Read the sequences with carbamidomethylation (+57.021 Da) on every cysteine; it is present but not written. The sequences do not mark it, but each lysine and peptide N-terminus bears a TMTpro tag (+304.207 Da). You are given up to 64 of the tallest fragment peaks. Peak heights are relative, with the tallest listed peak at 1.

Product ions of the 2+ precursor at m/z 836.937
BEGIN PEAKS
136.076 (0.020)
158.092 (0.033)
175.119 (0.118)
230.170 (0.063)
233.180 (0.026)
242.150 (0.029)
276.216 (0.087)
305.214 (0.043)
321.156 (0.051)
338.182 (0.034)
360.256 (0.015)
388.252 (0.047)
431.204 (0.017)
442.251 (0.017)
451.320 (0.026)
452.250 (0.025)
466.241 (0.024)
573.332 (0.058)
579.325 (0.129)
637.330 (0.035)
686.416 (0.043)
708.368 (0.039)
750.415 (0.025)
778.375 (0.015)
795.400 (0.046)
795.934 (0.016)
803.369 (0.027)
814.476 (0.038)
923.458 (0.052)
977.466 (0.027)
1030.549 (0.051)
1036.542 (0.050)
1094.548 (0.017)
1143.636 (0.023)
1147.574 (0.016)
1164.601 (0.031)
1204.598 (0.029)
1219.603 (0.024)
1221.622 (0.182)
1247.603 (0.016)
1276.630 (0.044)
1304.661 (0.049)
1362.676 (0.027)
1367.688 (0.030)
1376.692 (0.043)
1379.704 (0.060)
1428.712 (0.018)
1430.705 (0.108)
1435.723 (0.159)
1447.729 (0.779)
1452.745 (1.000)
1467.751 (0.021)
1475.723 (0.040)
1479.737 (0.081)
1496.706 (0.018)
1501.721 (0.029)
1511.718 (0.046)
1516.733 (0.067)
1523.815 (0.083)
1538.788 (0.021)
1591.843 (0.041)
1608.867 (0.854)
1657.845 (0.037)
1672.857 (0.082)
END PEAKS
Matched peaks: y1+ at 175.12; y2+ at 338.18; y3+ at 466.24; y4+ at 579.33; y5+ at 708.37; y6+ at 795.40; y7+ at 923.46; y8+ at 1036.54; y9+ at 1164.60; y10+ at 1221.62; b1+ at 452.25; b3+ at 637.33; b4+ at 750.42; b7+ at 1094.55; y1-NH3+ at 158.09; y2-NH3+ at 321.16; y6-NH3+ at 778.38; y9-NH3+ at 1147.57; y10-NH3+ at 1204.60; b3-CH4SO+ at 573.33; b4-CH4SO+ at 686.42; b5-CH4SO+ at 814.48; b7-CH4SO+ at 1030.55; b8-CH4SO+ at 1143.64; prec+ at 1672.86; imm. Y at 136.08; cleaved tag at 305.21
Possible peptides:
1. M[+15.9949]GQLQSELQYR - very high, 99%
Formula: C65[13C]7H118N18[15N]2O23S; Monoisotopic mass: 1671.8575 Da; Share of listed intensity explained: 24%; Source protein: Nebulin-related-anchoring protein (NRAP, Q86VF7); Organism: Homo sapiens; Order not shown by the fragments: none

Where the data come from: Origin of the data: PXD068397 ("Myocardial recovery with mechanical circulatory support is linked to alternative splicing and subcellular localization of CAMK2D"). Organism(s): Homo sapiens. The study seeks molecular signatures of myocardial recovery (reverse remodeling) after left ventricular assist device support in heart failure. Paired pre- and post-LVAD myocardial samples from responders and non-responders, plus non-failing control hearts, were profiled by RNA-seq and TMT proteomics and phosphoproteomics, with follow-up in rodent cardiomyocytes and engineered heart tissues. Enzyme: trypsin. MS instrument: Q Exactive HF-X. Note that fragments of known charge are reported as if singly charged.